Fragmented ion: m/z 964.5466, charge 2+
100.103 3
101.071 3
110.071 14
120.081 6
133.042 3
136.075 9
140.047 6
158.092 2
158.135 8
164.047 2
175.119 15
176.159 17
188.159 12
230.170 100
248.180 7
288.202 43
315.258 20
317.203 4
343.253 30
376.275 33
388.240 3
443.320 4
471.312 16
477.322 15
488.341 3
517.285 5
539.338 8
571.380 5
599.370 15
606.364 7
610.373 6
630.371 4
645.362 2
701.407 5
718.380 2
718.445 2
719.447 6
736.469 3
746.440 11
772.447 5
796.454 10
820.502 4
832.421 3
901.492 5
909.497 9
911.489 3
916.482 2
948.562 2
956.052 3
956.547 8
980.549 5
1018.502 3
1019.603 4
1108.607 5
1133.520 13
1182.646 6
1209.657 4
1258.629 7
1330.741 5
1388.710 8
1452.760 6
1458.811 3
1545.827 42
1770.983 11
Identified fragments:
  101.071 imm(Q)
  120.081 imm(F)
  136.075 imm(Y)
  230.170 tag ion
  315.258 a1
  343.253 b1
  376.275 y1
  443.320 a2
  471.312 b2
  477.322 y2
  571.380 a3
  599.370 b3
  606.364 y3
  718.445 a4
  719.447 y4
  746.440 b4
  820.502 y5
  909.497 b5
  948.562 y6
  956.052 p-NH3^2
  980.549 b6
  1019.603 y7
  1108.607 b7
  1182.646 y8
  1209.657 b8
Best hit: (tmt)-LQQFYAQTLETK(tmt)
Assignment confidence: near certain, 99%
Modifications: a TMT 6/10/11-plex tag on the N-terminus and a TMT 6/10/11-plex tag on K12
Chemical formula: C83[13C]8H144N18[15N]2O25
Calculated monoisotopic mass: 1927.0821 Da
Mass error: -1.8 ppm
Backbone bonds with an ion: 11 of 11
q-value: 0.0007
Source protein: Spectrin beta chain (NEMVEDRAFT_v1g165235, A7S1C0)
Residues: 933-944
Species: Nematostella vectensis
Neutral mass: 1927.079 Da
Stretches of unproven order: none

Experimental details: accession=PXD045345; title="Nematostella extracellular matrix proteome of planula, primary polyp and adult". This one is from Nematostella vectensis. The sample: material: decellularized mesoglea (extracellular matrix). Cleaved with trypsin. Source instrument: Q Exactive.